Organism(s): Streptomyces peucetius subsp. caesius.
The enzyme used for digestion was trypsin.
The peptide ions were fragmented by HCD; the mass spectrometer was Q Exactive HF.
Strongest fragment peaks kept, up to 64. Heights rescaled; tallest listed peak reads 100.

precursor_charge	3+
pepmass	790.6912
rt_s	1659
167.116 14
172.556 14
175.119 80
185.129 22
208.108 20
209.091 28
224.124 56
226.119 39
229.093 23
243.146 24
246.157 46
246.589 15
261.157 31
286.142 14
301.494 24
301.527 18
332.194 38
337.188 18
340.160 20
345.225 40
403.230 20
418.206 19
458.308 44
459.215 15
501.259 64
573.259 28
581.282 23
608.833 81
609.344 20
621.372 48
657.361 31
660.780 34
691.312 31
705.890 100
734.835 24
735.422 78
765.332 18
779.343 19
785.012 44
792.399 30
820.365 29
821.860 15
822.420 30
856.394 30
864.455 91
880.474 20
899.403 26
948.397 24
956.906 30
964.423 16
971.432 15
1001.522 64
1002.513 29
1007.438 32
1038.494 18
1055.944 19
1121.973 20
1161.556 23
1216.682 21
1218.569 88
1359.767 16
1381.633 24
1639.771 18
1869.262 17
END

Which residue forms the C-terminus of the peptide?
The residue is arginine (R).

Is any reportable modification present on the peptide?
Yes, the peptide carries carbamidomethylation on C13.

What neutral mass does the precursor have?
Take the m/z, subtract 1.00728, multiply what remains by 3, and you get 2369.052 Da.

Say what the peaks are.
  175.119 y1
  246.157 y2
  345.225 y3
  458.308 y4
  621.372 y5
  735.422 y6
  864.455 y7
  1001.522 y8
  501.259 y8^2
  1161.556 y9
  581.282 y9^2
  1218.569 y10
  1381.633 y11
  691.312 y11^2
  734.835 y12^2
  820.365 y14^2
  899.403 y16^2
  956.906 y17^2
  1007.438 y18^2
  243.146 b2
  573.259 b5
  948.397 y17-NH3^2
  1055.944 y19-NH3^2
  226.119 b2-NH3
  340.160 b3-NH3
  971.432 b10-H2O
  785.012 prec-NH3^3
  229.093 internal NN

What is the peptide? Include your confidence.
1. KNNTDSAGNSYGC(+57.02)HENYLVAR (99%)

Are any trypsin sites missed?
1 missed: after K1.

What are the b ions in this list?
b2 and b5.

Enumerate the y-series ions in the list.
y1, y2, y3, y4, y5, y6, y7, y8, y9, y10, y11, y12, y14, y16, y17 and y18.

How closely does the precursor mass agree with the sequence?
theoretical_mz=790.6891; error=+2.7 ppm.